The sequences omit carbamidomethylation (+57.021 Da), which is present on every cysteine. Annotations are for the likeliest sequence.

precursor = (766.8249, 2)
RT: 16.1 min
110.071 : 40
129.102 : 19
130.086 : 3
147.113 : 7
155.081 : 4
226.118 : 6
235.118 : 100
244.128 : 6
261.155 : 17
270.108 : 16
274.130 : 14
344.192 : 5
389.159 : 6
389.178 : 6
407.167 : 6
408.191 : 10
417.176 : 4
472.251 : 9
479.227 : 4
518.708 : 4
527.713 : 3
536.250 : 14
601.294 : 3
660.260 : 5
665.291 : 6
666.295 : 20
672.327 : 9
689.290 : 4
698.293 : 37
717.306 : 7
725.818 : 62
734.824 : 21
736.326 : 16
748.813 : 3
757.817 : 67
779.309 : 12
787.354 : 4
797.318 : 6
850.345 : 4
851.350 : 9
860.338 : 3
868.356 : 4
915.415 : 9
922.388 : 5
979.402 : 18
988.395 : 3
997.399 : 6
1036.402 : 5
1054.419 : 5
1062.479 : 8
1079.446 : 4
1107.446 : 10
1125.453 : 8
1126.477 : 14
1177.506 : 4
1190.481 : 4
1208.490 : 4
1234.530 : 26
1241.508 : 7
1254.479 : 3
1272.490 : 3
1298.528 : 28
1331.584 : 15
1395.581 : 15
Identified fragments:
110.071  imm(H)
129.102  y1-18
130.086  y1-17
147.113  y1
155.081  PG internal
235.118  b2
244.128  y2-17
261.155  y2
270.108  PGD internal
274.130  b3-18
344.192  y3-64
389.159  b4-18
407.167  b4
408.191  y3
417.176  y8-18^2
472.251  y5-64
479.227  y4
518.708  b11-18^2
527.713  b11^2
536.250  y5
601.294  y6-64
665.291  y6
666.295  y14-64^2
672.327  y7-64
689.290  y14-18^2
698.293  y14^2
734.824  parent-64^2
736.326  y7
757.817  parent-18^2
779.309  b8-18
787.354  y8-64
797.318  b8
850.345  b9-18
851.350  y8
868.356  b9
915.415  y10-64
922.388  y9
997.399  b10
1036.402  b11-18
1054.419  b11
1062.479  y11-64
1107.446  b12-18
1125.453  b12
1126.477  y11
1177.506  y12-64
1208.490  b13-64
1234.530  y13-64
1241.508  y12
1254.479  b13-18
1272.490  b13
1298.528  y13
1331.584  y14-64
1395.581  y14
Top hit: HPGDFGADAQ[Deamidated]GAM[Oxidation]NK - 99%
Monoisotopic mass: 1531.6362 Da
Mass error: -0.6 ppm
Backbone bonds with an ion: 13 of 14
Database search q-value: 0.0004
Source protein: Myoglobin (MB, P02144)
Observed mass: 1531.635 Da
Stretches of unproven order: F5-G6

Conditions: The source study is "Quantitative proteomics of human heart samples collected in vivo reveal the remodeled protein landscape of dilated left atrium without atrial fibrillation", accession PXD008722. This one is from Homo sapiens. Sample details: material: right atrium biopsy; clinical group: mitral valve regurgitation; fraction: 3. The protease used was trypsin. Which instrument and fragmentation? Q Exactive and HCD.